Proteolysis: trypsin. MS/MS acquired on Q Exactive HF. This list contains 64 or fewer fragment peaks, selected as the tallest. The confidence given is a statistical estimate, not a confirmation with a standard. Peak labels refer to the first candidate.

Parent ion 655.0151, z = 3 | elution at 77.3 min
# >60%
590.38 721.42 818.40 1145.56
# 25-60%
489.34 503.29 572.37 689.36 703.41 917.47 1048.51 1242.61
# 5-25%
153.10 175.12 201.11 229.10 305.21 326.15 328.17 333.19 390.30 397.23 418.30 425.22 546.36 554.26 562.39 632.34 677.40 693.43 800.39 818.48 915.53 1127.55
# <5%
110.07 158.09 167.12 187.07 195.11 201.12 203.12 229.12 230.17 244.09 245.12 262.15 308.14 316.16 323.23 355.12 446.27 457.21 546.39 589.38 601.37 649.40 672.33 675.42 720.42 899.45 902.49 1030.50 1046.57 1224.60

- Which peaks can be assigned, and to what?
  175.12  y1 +R
262.15  y2 +S
333.19  y3 +A
446.27  y4 +L
503.29  y5 +G
632.34  y6 +E
689.36  y7 +G
818.40  y8 +E
917.47  y9 +V
1048.51  y10 +M
1145.56  y11 +P
1242.61  y12 +P
418.30  b1 +(tmtpro)-L
489.34  b2 +A
590.38  b3 +T
721.42  b4 +M
818.48  b5 +P
915.53  b6 +P
1046.57  b7 +M
158.09  y1-NH3
245.12  y2-NH3
316.16  y3-NH3
672.33  y7-NH3
800.39  y8-H2O
899.45  y9-H2O
1030.50  y10-H2O
1127.55  y11-H2O
1224.60  y12-H2O
572.37  b3-H2O
703.41  b4-H2O
390.30  a1
562.39  a3
693.43  a4
167.12  internal PP-CO
187.07  internal EG
195.11  internal PP
201.11  internal MP-CO
201.12  internal VE-CO
229.10  internal MP
229.12  internal VE
244.09  internal GEG
326.15  internal MPP
328.17  internal PMV
425.22  internal PPMV
457.21  internal PMVE
554.26  internal PPMVE
305.21  intact tag

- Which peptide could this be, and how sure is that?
  (tmtpro)-LATMPPMVEGEGLASR (99%)

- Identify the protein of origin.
  Ankyrin 2 (Ank2, F1M5N3), residues 1010 to 1025; it is shared, with other genes numbering 1.

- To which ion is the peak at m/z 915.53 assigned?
  Ion: b6. m/z: 915.53. Corresponds to the first 6 residues (LATMPP), charge 1+.

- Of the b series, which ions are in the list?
  b1, b2, b3, b4, b5, b6 and b7.

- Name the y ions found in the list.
  y1, y2, y3, y4, y5, y6, y7, y8, y9, y10, y11 and y12.